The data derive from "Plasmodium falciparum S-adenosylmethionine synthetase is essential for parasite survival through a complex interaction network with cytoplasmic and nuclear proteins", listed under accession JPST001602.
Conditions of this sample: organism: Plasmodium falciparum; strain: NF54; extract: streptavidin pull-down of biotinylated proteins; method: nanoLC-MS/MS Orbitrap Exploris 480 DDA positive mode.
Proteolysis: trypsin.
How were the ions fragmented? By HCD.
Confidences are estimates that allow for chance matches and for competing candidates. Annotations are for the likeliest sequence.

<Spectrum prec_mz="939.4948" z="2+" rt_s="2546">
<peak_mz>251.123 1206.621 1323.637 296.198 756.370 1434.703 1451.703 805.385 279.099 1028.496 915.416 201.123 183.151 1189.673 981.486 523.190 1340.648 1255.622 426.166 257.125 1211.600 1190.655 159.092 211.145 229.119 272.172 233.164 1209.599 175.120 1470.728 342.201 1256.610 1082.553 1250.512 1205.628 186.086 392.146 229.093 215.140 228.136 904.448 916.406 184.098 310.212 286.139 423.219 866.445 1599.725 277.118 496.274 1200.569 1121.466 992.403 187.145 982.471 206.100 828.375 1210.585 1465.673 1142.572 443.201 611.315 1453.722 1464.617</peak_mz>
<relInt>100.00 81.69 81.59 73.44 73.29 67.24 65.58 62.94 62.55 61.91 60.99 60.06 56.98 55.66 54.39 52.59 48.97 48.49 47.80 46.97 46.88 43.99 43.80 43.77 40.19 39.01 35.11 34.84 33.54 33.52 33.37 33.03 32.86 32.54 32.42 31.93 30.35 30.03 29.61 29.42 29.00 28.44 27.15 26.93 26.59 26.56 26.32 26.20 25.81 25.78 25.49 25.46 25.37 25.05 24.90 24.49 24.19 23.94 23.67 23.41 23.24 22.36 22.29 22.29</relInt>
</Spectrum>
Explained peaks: 175.120 y_1, 201.123 b_2, 296.198 b_3-H2O, 866.445 y_7, 981.486 y_8, 1082.553 b_10-NH3, 1209.599 y_10, 1323.637 y_11, 1451.703 y_12
Candidate peptides:
  LSIIQNDIDSFC[Carbamidomethyl]LALR | 90%
Modifications: carbamidomethylation on C12 | Explained intensity: 18% | Backbone bonds with an ion: 7 of 15 | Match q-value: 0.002 | Order not shown by the fragments: L1-S2, D7-I8, S10-L15
Apparently also in the isolation window: MFEDVNILSFEEFEK/2 at m/z 938.94, with 523.190 b_4, 828.375 y_6, 915.416 y_7, 1028.496 y_8, 1255.622 y_10